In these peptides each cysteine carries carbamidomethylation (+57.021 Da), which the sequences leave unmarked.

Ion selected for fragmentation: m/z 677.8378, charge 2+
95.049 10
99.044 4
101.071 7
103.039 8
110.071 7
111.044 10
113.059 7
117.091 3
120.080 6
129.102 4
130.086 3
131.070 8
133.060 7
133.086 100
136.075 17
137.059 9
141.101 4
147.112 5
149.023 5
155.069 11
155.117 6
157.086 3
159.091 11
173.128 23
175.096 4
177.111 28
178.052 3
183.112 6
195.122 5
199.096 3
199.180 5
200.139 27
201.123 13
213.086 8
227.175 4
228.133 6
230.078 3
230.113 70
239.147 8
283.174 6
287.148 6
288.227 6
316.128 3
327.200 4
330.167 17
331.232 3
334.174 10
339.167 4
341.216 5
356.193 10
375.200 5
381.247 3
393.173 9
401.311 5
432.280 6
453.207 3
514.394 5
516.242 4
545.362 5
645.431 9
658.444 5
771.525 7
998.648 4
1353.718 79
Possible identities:
1. SLEWIGYIYPN [very strong]
Elemental formula: C66H91N13O18; Calculated mass: 1353.6605 Da; Explained intensity: 28%; Backbone bonds with an ion: 6 of 10; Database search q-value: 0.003; Measured neutral mass: 1353.661 Da; Stretches of unproven order: S1-L2, I5-I8
Annotated peaks:
133.060 → y1
136.075 → imm Y
159.091 → imm W
173.128 → a2
183.112 → b2-H2O
201.123 → b2
213.086 → y2-NH3
230.113 → y2
330.167 → b3
334.174 → int(IGY)
393.173 → y3
516.242 → b4

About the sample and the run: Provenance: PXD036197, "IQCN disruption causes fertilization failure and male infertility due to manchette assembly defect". The sample derives from Mus musculus. Sample details: strain: C57BL/6J; material: testis; time: 8 weeks of age; extract: calmodulin immunoprecipitation eluate. Protease for the digest: trypsin. Spectra from Q Exactive HF. Where isotope peaks gave a fragment's charge, it was converted to its singly charged m/z.